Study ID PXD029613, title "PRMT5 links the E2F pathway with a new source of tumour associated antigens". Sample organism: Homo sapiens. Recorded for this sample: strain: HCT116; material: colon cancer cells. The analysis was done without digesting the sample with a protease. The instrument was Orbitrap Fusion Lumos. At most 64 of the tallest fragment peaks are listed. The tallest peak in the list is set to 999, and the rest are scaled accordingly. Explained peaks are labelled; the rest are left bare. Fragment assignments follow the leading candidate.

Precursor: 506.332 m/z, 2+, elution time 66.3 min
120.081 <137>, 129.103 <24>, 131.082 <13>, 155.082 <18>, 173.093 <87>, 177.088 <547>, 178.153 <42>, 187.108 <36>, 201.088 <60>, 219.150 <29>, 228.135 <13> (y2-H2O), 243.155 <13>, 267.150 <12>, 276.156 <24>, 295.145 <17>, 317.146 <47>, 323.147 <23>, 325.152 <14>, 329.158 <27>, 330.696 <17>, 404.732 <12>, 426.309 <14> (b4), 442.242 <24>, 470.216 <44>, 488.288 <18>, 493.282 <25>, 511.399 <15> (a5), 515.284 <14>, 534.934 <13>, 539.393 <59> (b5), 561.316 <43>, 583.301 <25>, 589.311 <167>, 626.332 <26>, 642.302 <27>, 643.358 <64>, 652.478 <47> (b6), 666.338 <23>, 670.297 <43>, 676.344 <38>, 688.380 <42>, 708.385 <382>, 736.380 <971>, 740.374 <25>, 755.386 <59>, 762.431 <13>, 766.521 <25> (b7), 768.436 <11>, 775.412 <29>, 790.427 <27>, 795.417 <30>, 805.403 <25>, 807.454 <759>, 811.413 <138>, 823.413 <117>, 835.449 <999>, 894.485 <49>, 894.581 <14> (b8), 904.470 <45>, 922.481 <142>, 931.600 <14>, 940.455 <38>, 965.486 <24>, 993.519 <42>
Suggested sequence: KLALLINQV (prob. 90%)
Formula: C47H86N12O12
Monoisotopic mass: 1010.6488 Da
Cleavages seen: 5 of 8
Order taken from the database: K1-L4